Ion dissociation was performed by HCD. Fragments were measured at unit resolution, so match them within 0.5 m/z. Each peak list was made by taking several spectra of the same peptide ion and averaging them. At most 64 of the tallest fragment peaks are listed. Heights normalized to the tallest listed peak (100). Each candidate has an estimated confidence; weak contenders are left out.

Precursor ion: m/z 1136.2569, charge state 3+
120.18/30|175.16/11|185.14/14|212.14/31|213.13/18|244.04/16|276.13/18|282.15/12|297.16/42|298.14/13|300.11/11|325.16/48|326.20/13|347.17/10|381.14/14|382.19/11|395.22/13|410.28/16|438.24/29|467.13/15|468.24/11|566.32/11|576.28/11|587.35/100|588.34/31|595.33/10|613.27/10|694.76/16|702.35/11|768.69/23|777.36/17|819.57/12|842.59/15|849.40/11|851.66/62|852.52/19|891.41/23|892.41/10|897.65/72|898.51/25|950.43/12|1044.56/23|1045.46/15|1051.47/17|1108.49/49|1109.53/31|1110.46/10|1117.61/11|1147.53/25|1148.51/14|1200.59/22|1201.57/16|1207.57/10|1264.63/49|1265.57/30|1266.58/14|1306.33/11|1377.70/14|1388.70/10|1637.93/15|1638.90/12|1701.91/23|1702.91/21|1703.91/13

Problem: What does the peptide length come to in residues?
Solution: Its length is 32 residues.

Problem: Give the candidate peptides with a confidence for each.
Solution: IVSLYAEQNELQFAVPGGLIGVGTTM[Oxidation]DPTLTR
P(correct): 99%

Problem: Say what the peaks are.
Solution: y5 at 587.35 | y17++ at 851.66 | y10 at 1108.49 | y12 at 1264.63 | y5 iso1 at 588.34 | y10 iso1 at 1109.53 | y12 iso1 at 1265.57 | imm. F at 120.18 | b10 at 1147.53 | y17 at 1701.91 | y17 iso1 at 1702.91 | y2 at 276.13 | y9 at 1051.47 | y17-H2O++ at 842.59 | y13 at 1377.70 | a2 at 185.14 | b10 iso1 at 1148.51 | b4-H2O at 395.22 | b3-H2O at 282.15 | y8 at 950.43 | y6 at 702.35 | b5 at 576.28 | b3 at 300.11 | y7 at 849.40 | y1 at 175.16 | y11 at 1207.57 | b12 at 1388.70